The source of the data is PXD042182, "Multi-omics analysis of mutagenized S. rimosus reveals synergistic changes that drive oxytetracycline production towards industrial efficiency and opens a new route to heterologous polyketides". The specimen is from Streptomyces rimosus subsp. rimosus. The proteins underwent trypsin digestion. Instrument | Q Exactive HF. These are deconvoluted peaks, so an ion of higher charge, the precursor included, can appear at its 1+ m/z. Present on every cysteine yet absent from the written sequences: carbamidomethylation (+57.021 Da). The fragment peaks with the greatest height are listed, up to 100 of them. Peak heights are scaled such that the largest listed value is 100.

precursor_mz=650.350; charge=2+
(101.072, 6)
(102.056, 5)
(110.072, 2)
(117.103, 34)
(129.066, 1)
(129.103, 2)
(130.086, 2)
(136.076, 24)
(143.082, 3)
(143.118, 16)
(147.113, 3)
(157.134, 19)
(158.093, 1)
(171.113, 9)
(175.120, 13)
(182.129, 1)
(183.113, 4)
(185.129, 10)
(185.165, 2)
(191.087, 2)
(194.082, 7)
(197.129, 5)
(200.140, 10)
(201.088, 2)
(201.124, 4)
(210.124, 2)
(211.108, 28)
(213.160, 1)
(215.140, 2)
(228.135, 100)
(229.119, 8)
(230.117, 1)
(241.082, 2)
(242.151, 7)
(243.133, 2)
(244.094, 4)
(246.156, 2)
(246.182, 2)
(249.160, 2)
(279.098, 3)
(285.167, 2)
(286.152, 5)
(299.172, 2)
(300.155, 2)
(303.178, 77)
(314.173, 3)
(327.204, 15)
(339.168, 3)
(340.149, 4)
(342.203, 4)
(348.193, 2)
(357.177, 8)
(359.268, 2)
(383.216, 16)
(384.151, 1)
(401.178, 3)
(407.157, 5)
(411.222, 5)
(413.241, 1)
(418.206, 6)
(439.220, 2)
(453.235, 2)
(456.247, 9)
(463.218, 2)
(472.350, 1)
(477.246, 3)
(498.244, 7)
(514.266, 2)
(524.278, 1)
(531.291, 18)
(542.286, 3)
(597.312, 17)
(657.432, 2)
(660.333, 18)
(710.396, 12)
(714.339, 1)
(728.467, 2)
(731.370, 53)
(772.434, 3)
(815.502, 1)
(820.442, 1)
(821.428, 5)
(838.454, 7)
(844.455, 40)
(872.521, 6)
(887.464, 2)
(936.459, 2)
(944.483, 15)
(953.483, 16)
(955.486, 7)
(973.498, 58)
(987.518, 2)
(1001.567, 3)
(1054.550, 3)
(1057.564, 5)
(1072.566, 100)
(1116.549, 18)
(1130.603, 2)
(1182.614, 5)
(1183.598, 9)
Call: VQVEIAEIDQR
Confidence: 0.99
Competing matches: none in contention
Matched intensity: 68%
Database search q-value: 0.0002
Taxon: Streptomyces rimosus
Order taken from the database: V1-Q2
Peak annotations:
- y9, 1072.566
- b2, 228.135
- y2, 303.178
- y8, 973.498
- y6, 731.370
- y7, 844.455
- b2-NH3, 211.108
- IA-CO internal, 157.134
- y4, 531.291
- y5, 660.333
- b3, 327.204
- y1, 175.120
- a2, 200.140
- IA internal, 185.129
- b4, 456.247
- y10-NH3, 1183.598
- VE internal, 229.119
- QVE internal, 357.177
- y8-H2O, 955.486
- immonium Q, 101.072
- y3, 418.206
- y10-H2O, 1182.614
- immonium E, 102.056
- y2-NH3, 286.152
- VEI internal, 342.203
- VE-CO internal, 201.124
- DQ internal, 244.094
- y9-H2O, 1054.550
- y3-NH3, 401.178
- QVE-H2O internal, 339.168
- EIA internal, 314.173
- y4-NH3, 514.266
- EI-CO internal, 215.140
- AE internal, 201.088
- b4-NH3, 439.220
- y2-H2O, 285.167
- b2-H2O, 210.124
- EI internal, 243.133
- y6-NH3, 714.339
- y1-NH3, 158.093
- VEIA internal, 413.241